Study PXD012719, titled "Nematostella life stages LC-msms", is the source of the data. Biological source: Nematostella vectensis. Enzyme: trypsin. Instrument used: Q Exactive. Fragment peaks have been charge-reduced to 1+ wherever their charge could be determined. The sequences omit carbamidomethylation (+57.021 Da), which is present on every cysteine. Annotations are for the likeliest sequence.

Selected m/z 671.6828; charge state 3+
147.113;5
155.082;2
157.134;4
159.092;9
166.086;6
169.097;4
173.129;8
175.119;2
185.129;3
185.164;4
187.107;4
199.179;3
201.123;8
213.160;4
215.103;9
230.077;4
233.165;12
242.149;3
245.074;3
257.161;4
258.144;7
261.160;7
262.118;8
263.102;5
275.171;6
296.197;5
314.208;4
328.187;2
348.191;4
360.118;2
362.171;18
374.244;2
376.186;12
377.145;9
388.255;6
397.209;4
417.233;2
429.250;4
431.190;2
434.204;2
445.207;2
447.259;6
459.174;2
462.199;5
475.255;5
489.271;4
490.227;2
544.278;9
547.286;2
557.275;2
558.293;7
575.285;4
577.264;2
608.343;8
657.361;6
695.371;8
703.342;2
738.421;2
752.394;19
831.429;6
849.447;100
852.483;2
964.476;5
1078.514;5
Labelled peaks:
- 147.113: y1
- 155.082: internal PG
- 173.129: internal LS-CO
- 187.107: a2
- 201.123: internal LS
- 215.103: b2
- 230.077: internal ND
- 233.165: internal FI-CO
- 242.149: internal IQ
- 257.161: y2-H2O
- 258.144: y2-NH3
- 261.160: internal FI
- 262.118: internal FN
- 263.102: internal DF
- 275.171: y2
- 296.197: internal ILS-H2O
- 314.208: internal ILS
- 348.191: y6++
- 362.171: b3
- 374.244: internal FIL
- 376.186: internal DFI
- 377.145: internal FND
- 388.255: y3
- 447.259: a4
- 462.199: internal PGSGY
- 475.255: b4
- 489.271: internal DFIL
- 490.227: internal LFND
- 575.285: internal PGSGYI
- 608.343: y5
- 657.361: b6-H2O
- 695.371: y6
- 752.394: y7
- 831.429: y8-H2O
- 849.447: y8
- 964.476: y9
- 1078.514: y10
Rank 1: VDFILSLFNDPGSGYIQK (0.99)
Monoisotopic mass: 2012.0255 Da
Matched intensity: 79%
Backbone bonds with an ion: 12 of 17